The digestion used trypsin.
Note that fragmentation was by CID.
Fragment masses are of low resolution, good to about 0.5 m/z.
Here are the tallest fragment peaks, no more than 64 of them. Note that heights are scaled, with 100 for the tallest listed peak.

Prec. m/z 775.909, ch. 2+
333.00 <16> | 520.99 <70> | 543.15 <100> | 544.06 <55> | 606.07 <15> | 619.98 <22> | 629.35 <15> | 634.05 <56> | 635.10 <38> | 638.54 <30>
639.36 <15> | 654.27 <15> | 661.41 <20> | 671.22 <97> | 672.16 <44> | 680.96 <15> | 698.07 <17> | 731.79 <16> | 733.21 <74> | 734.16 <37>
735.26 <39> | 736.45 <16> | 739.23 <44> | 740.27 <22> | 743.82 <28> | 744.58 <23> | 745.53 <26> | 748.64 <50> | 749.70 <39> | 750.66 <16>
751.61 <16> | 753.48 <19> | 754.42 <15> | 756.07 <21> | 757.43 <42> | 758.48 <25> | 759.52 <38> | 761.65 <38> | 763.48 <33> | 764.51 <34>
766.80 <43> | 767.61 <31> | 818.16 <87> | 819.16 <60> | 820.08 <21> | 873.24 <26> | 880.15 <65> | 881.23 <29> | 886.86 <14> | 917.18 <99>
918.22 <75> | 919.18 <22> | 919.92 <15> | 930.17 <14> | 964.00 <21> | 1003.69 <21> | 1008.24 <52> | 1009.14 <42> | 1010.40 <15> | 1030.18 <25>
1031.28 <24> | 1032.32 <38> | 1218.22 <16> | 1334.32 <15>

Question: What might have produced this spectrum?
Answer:
1) IDEYIVFQPLDAK	secure

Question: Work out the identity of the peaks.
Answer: y3 (333.00), b4 (520.99), y5 (543.15), a5 (606.07), b5 (634.05), y6 (671.22), y6 13C (672.16), b6 (733.21), b6 13C (734.16), parent-H2O^2 (766.80), y7 (818.16), b7 (880.15), b7 13C (881.23), y8 (917.18), b8 (1008.24), b8 13C (1009.14), y9 (1030.18), b10 (1218.22)

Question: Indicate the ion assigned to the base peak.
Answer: Identity of m/z 543.15: y5 - the last 5 residues (PLDAK), charge 1+.